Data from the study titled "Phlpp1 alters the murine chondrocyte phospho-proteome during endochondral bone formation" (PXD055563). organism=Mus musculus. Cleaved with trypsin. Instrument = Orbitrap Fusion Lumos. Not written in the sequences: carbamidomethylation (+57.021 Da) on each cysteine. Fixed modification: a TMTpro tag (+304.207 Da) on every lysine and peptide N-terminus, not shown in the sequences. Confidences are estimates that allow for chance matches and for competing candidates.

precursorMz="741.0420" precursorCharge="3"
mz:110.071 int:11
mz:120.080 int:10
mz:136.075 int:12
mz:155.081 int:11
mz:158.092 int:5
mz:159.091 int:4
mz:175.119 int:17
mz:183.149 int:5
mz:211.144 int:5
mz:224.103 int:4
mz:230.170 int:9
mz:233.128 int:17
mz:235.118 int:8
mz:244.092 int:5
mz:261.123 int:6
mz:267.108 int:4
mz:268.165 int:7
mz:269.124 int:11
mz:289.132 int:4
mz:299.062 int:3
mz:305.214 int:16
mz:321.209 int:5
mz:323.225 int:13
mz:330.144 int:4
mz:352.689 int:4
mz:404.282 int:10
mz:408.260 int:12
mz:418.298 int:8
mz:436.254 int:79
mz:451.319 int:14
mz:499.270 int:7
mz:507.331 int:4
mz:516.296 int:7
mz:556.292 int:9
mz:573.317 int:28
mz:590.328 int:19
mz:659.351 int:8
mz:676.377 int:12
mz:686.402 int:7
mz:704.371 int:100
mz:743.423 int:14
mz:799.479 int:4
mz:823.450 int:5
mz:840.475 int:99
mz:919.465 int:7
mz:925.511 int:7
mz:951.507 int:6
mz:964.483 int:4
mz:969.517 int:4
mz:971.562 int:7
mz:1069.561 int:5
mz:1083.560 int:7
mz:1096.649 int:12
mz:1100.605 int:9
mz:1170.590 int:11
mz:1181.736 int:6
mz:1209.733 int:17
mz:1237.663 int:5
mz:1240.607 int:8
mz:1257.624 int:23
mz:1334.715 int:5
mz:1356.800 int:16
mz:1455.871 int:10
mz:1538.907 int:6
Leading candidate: MPGNPYSSNEPGIGPLMR
Est. probability: 99%
Theoretical neutral mass: 2220.0992 Da; Backbone bonds with an ion: 13 of 17; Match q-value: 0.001; From protein: E3 ubiquitin-protein ligase UBR4 (Ubr4, A2AN08); Protein positions: 4364-4381; Measured neutral mass: 2220.104 Da; Residues whose order the peaks leave open: P2-G3, P5-Y6, P15-M17
Identified fragments: 136.075 [imm. Y], 155.081 [int(PG)], 158.092 [y(1)-NH3], 175.119 [y(1)], 183.149 [int(PL-CO)], 211.144 [int(PL)], 233.128 [int(PY-CO)], 244.092 [int(NE)], 261.123 [int(PY)], 268.165 [int(PGI)], 269.124 [int(PGN)], 289.132 [y(2)-NH3], 305.214 [cleaved tag], 408.260 [a(1)], 436.254 [b(1)], 499.270 [y(4)-NH3], 516.296 [y(4)], 556.292 [y(5)-NH3], 573.317 [y(5)], 590.328 [b(3)], 676.377 [a(4)], 686.402 [y(6)], 704.371 [b(4)], 743.423 [y(7)], 823.450 [y(8)-NH3], 840.475 [y(8)], 951.507 [y(9)-H2O], 964.483 [b(6)], 969.517 [y(9)], 1083.560 [y(10)], 1170.590 [y(11)], 1240.607 [y(12)-NH3], 1257.624 [y(12)]